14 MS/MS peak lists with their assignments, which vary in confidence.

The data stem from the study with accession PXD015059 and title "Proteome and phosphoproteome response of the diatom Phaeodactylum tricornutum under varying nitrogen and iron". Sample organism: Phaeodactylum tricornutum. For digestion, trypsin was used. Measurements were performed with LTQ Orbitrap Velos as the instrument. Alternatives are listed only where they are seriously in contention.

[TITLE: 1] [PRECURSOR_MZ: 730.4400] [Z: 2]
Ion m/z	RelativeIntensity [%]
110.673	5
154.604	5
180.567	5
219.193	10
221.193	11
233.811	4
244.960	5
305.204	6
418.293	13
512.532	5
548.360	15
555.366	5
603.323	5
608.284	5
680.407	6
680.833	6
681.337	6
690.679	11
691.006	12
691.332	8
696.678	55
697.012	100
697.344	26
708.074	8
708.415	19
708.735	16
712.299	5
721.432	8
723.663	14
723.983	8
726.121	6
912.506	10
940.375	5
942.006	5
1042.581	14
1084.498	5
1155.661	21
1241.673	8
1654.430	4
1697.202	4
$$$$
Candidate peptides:
1) (itraq8)-LHEEVPK(itraq8): 80%
2) anything else: 20%
Neutral mass: 1458.865 Da
Interpreted peaks: {"b1": 418.293, "y2": 548.360, "b2": 555.366, "parent-H2O^2": 721.432, "b5": 912.506, "y6": 1042.581}

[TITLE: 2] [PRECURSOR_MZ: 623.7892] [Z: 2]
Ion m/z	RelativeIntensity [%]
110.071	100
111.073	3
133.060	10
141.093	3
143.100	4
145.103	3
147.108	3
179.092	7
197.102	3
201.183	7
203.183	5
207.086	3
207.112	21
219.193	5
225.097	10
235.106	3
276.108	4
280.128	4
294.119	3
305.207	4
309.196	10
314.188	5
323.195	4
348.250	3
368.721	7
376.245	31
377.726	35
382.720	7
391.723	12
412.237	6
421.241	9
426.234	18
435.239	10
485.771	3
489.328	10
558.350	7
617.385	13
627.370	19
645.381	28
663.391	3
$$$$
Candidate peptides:
1) (itraq8)-ALS(ph)SHSFN: 70%
2) (itraq8)-ALSS(ph)HSFN: 15%
3) (itraq8)-ALSSHS(ph)FN: 15%
Protein's organism: Phaeodactylum tricornutum; Neutral mass: 1245.564 Da
Interpreted peaks for the first candidate: {"immonium H": 110.071, "immonium H+i": 111.073, "y1": 133.060, "SH-CO internal": 197.102, "SH-H2O internal": 207.086, "SF-CO internal": 207.112, "SH internal": 225.097, "SF internal": 235.106, "y2": 280.128, "a1": 348.250, "b1": 376.245, "b5-H3PO4^2": 391.723, "b6-H3PO4^2": 435.239, "b2": 489.328, "b3-H3PO4": 558.350, "b4-H3PO4": 645.381}

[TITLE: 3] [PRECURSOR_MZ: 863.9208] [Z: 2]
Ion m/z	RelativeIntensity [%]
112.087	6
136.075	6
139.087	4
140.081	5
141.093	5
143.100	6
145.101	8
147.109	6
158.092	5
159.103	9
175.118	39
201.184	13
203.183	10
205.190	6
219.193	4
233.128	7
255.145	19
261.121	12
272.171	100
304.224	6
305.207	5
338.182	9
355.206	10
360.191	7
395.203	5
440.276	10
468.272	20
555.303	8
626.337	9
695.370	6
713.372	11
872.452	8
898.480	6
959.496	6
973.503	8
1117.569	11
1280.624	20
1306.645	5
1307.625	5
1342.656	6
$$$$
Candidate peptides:
1) (itraq8)-YSASPYVTTT(ph)PR: 95%
Modified residues: an iTRAQ 8-plex tag on the N-terminus and phosphorylation on T10; Protein's organism: Phaeodactylum tricornutum; Neutral mass: 1725.827 Da; Stretches of unproven order: P5-T10
Interpreted peaks: {"immonium R-NH3": 112.087, "immonium Y": 136.075, "y1-NH3": 158.092, "y1": 175.118, "PY-CO internal": 233.128, "y2-NH3": 255.145, "PY internal": 261.121, "y2": 272.171, "y3-H3PO4": 355.206, "PYV internal": 360.191, "a1": 440.276, "b1": 468.272, "b2": 555.303, "b3": 626.337, "b4-H2O": 695.370, "b4": 713.372}

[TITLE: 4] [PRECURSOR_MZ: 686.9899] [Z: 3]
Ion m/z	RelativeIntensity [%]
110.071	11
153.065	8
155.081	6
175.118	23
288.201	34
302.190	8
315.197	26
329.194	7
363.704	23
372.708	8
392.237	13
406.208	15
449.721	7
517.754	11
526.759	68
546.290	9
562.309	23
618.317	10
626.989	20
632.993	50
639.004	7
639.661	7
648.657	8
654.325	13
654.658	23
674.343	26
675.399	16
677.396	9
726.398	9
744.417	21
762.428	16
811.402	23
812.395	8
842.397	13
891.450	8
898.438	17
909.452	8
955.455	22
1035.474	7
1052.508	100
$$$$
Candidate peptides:
1) (itraq8)-STS(ph)LSM(ox)PGSHQEELR: 55%
2) (itraq8)-ST(ph)SLSM(ox)PGSHQEELR: 25%
3) (itraq8)-S(ph)TSLSM(ox)PGSHQEELR: 10%
4) (itraq8)-STSLS(ph)M(ox)PGSHQEELR: 5%
Protein's organism: Phaeodactylum tricornutum; Neutral mass: 2057.948 Da
Interpreted peaks for the first candidate: {"immonium H": 110.071, "PG internal": 155.081, "y1": 175.118, "y2": 288.201, "b1": 392.237, "y6^2": 406.208, "y7^2": 449.721, "y9-H2O^2": 517.754, "y9^2": 526.759, "y4": 546.290, "b3-H3PO4": 562.309, "parent-H3PO4^3": 654.325, "parent-H3PO4^3+i": 654.658, "y5": 674.343, "b4-H3PO4": 675.399, "b5-H3PO4": 762.428, "y6": 811.402, "b5-H2O": 842.397, "y7": 898.438, "b6-H3PO4": 909.452, "y8": 955.455, "y9-NH3": 1035.474, "y9": 1052.508}

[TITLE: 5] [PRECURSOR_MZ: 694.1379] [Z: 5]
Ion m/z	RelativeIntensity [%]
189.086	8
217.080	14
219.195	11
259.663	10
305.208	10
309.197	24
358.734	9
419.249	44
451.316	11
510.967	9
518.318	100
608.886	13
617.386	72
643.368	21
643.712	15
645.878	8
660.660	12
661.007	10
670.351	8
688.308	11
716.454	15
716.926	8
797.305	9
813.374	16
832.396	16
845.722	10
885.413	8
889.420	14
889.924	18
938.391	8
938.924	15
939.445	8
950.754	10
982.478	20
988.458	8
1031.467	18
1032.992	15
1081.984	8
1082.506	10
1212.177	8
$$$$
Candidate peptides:
1) (itraq8)-NVVVSESGDLTSVNGDK(itraq8)VYDDES(ph)HRG: 90%
Modified residues: an iTRAQ 8-plex tag on the N-terminus, an iTRAQ 8-plex tag on K17 and phosphorylation on S23; Protein's organism: Phaeodactylum tricornutum; Neutral mass: 3465.653 Da; Stretches of unproven order: S5-E6, S7-L10, S12-V13, N14-G26
Interpreted peaks: {"TS internal": 189.086, "SE internal": 217.080, "intact tag": 305.208, "b1": 419.249, "b2": 518.318, "b3": 617.386, "b4": 716.454, "y7-H3PO4": 797.305, "y12-H3PO4^2": 832.396, "y20^3": 845.722, "y13-H3PO4^2": 889.420, "y13-H3PO4^2+i": 889.924, "y13^2": 938.391, "y23^3": 950.754, "y15-H3PO4^2": 982.478, "y15^2": 1031.467, "y16-H3PO4^2": 1032.992, "y16^2": 1081.984}

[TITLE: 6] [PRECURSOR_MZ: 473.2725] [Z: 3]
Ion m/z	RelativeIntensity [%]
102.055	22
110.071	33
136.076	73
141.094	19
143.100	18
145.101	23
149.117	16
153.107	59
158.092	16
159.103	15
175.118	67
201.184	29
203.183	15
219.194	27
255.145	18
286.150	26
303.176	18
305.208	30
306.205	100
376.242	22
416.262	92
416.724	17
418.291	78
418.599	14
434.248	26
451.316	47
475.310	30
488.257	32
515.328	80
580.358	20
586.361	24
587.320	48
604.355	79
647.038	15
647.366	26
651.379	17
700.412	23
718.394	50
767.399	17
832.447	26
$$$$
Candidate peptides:
1) (itraq8)-LGENNAVLQR: 99%
Modified residues: an iTRAQ 8-plex tag on the N-terminus; Protein's organism: Phaeodactylum tricornutum; Neutral mass: 1416.796 Da; Stretches of unproven order: none
Interpreted peaks: {"immonium E": 102.055, "y1-NH3": 158.092, "y1": 175.118, "y2-NH3": 286.150, "y2": 303.176, "y3": 416.262, "b1": 418.291, "b2": 475.310, "y4": 515.328, "y5": 586.361, "b3": 604.355, "y6": 700.412, "b4": 718.394, "b5": 832.447}

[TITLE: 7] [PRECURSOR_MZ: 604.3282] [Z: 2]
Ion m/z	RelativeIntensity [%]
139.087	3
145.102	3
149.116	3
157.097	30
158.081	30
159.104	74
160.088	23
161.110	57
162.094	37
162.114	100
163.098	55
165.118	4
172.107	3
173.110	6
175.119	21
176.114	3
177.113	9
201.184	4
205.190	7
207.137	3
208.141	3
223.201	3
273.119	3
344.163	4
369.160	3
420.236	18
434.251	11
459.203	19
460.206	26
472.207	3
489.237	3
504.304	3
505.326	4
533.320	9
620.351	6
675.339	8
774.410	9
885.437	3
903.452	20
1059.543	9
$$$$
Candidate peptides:
1) (itraq8)-EVSVQADR: 90%
Modified residues: an iTRAQ 8-plex tag on the N-terminus; Protein's organism: Phaeodactylum tricornutum; Neutral mass: 1206.642 Da; Stretches of unproven order: Q5-D7
Interpreted peaks: {"y1": 175.119, "y2-NH3": 273.119, "b1": 434.251, "y4-NH3": 472.207, "y4": 489.237, "a2": 505.326, "b2": 533.320, "b3": 620.351, "y6": 675.339, "y7": 774.410}

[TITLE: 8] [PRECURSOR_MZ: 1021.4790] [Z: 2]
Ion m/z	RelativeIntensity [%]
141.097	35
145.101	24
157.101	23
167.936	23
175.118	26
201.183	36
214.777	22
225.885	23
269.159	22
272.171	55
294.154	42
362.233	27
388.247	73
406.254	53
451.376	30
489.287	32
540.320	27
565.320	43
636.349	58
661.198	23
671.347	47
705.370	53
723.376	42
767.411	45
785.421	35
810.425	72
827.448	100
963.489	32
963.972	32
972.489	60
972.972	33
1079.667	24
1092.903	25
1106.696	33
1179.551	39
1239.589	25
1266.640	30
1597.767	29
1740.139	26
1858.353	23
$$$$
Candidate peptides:
1) (itraq8)-TTES(ph)PEADSSAPGRPR: 85%
2) anything else: 15%
Modified residues: an iTRAQ 8-plex tag on the N-terminus and phosphorylation on S4; Protein's organism: Phaeodactylum tricornutum; Neutral mass: 2040.943 Da; Stretches of unproven order: T2-E3, P5-D8, S9-R14
Interpreted peaks: {"y1": 175.118, "y2": 272.171, "b1": 406.254, "y5-NH3": 565.320, "b3": 636.349, "b4-H3PO4": 705.370, "y7-NH3": 723.376, "y8-NH3": 810.425, "y8": 827.448, "parent-H3PO4^2": 972.489, "y12": 1239.589}

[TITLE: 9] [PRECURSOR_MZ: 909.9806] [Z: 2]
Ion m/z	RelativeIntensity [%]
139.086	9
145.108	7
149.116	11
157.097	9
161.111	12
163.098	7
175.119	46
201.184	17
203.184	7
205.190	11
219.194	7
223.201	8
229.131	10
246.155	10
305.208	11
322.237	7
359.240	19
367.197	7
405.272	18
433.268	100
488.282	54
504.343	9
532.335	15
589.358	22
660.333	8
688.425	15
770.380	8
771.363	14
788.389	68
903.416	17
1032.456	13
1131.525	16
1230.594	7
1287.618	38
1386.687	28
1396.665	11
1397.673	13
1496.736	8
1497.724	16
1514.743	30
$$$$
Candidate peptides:
1) (itraq8)-QVGVVEDQGDEIAR: 99%
Modified residues: an iTRAQ 8-plex tag on the N-terminus; Protein's organism: Phaeodactylum tricornutum; Neutral mass: 1817.947 Da; Stretches of unproven order: G9-D10
Interpreted peaks: {"VG internal": 157.097, "y1": 175.119, "y2-NH3": 229.131, "y2": 246.155, "y3": 359.240, "a1": 405.272, "b1": 433.268, "y4": 488.282, "a2": 504.343, "b2": 532.335, "b3": 589.358, "y6": 660.333, "b4": 688.425, "y7-H2O": 770.380, "y7-NH3": 771.363, "y7": 788.389, "y8": 903.416, "y9": 1032.456, "y10": 1131.525, "y11": 1230.594, "y12": 1287.618, "y13": 1386.687}

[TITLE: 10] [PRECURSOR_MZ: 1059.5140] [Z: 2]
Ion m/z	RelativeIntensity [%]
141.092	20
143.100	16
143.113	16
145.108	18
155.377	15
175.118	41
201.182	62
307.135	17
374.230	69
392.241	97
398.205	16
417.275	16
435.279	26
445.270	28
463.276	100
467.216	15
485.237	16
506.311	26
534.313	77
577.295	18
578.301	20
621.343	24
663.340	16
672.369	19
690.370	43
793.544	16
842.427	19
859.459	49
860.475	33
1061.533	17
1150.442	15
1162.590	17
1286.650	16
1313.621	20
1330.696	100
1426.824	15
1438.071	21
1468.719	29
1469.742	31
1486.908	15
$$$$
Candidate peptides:
1) (itraq8)-SAASS(ph)PATTTPVSNSISR: 99%
Modified residues: an iTRAQ 8-plex tag on the N-terminus and phosphorylation on S5; Protein's organism: Phaeodactylum tricornutum; Neutral mass: 2117.013 Da; Stretches of unproven order: P6-A7, P11-V12, S13-S17
Interpreted peaks: {"y1": 175.118, "b1": 392.241, "a2": 435.279, "b2-H2O": 445.270, "b2": 463.276, "a3": 506.311, "b3": 534.313, "b4": 621.343, "y6": 663.340, "b5-H3PO4": 690.370, "y8-NH3": 842.427, "y8": 859.459, "y10": 1061.533, "y11": 1162.590, "y13": 1330.696}

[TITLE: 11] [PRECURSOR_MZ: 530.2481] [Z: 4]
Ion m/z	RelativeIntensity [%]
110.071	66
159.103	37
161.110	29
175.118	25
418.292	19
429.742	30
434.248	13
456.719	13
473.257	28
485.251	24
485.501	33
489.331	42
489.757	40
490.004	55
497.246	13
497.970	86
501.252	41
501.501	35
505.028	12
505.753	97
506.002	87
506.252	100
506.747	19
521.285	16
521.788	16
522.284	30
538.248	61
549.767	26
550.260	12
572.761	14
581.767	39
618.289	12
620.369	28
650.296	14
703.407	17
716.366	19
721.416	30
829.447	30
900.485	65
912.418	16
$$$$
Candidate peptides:
1) (itraq8)-LAMTHSPSEGSM(ox)AS(ph)RR: 35%
2) (itraq8)-LAMTHSPS(ph)EGSM(ox)ASRR: 35%
3) (itraq8)-LAMTHSPSEGS(ph)M(ox)ASRR: 25%
Neutral mass: 2116.963 Da
Interpreted peaks for the first candidate: {"immonium H": 110.071, "y1": 175.118, "b1": 418.292, "b5^2": 429.742, "b6^2": 473.257, "b2": 489.331, "parent-H3PO4^4": 505.753, "parent-H3PO4^4+i": 506.002, "parent-H3PO4^4+2i": 506.252, "b7^2": 521.788, "y10-H3PO4^2": 538.248, "y11-H3PO4^2": 581.767, "b3": 620.369, "y12-H3PO4^2": 650.296, "b4-H2O": 703.407, "b4": 721.416}

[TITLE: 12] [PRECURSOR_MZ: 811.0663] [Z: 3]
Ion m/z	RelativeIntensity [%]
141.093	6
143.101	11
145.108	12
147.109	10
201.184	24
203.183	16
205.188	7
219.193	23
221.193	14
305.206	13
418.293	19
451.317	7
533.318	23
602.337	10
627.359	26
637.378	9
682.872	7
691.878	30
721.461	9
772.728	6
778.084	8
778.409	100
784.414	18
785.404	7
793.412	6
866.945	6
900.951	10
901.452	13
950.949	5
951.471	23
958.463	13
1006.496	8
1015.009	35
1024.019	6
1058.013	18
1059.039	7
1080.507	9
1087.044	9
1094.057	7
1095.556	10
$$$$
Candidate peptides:
1) (itraq8)-IDS(ph)FSDEPSRLYGEK(itraq8): 70%
2) (itraq8)-IDSFS(ph)DEPSRLYGEK(itraq8): 25%
Protein's organism: Phaeodactylum tricornutum; Neutral mass: 2430.177 Da
Interpreted peaks for the first candidate: {"b1": 418.293, "y1": 451.317, "b2": 533.318, "b3-H3PO4": 602.337, "y8^2": 627.359, "y3": 637.378, "y9-H2O^2": 682.872, "y9^2": 691.878, "parent-H3PO4^3": 778.409, "y13-H3PO4^2": 900.951, "y13-H3PO4^2+i": 901.452, "b6-H3PO4": 951.471, "y14-H3PO4^2": 958.463, "b7-H3PO4": 1080.507}

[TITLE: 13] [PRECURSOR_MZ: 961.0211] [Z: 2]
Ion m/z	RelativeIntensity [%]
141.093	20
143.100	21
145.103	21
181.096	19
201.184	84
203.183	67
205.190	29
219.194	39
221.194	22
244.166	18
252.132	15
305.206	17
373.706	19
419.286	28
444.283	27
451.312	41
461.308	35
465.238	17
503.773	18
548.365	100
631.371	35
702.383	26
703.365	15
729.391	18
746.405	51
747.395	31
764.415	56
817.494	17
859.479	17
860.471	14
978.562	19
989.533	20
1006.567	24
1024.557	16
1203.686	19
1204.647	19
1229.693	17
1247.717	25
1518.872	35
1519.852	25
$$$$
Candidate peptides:
1) (itraq8)-RTSDIFPT(ph)APK(itraq8): 50%
2) (itraq8)-RTS(ph)DIFPTAPK(itraq8): 45%
Protein's organism: Phaeodactylum tricornutum; Neutral mass: 1920.028 Da
Interpreted peaks for the first candidate: {"y1": 451.312, "b1": 461.308, "b6-H2O^2": 503.773, "y2": 548.365, "b3-H2O": 631.371, "b4-H2O": 746.405, "b4": 764.415, "b5-H2O": 859.479, "b5-NH3": 860.471, "b6": 1024.557, "b8-H3PO4": 1204.647}

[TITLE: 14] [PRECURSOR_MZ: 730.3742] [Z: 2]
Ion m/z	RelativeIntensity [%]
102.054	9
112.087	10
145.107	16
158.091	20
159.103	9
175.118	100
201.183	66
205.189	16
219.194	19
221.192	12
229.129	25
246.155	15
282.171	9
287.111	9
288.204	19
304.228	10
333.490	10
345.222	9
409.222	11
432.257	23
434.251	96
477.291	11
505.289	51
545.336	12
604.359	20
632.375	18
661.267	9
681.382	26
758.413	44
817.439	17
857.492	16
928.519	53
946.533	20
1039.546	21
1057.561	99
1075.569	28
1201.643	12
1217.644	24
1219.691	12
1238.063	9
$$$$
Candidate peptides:
1) (itraq8)-EAVGS(ph)SLSVAR: 85%
2) (itraq8)-EAVGSS(ph)LSVAR: 10%
Modified residues: an iTRAQ 8-plex tag on the N-terminus and phosphorylation on S5; Protein's organism: Phaeodactylum tricornutum; Neutral mass: 1458.734 Da; Stretches of unproven order: G4-S5
Interpreted peaks for the first candidate: {"immonium E": 102.054, "immonium R-NH3": 112.087, "y1-NH3": 158.091, "y1": 175.118, "y2-NH3": 229.129, "y2": 246.155, "y3": 345.222, "y4": 432.257, "b1": 434.251, "a2": 477.291, "b2": 505.289, "y5": 545.336, "b3": 604.359, "y6": 632.375, "parent-H3PO4^2": 681.382, "y8-H3PO4": 758.413, "b6-H3PO4": 817.439, "y9-H3PO4": 857.492, "y10-H3PO4": 928.519}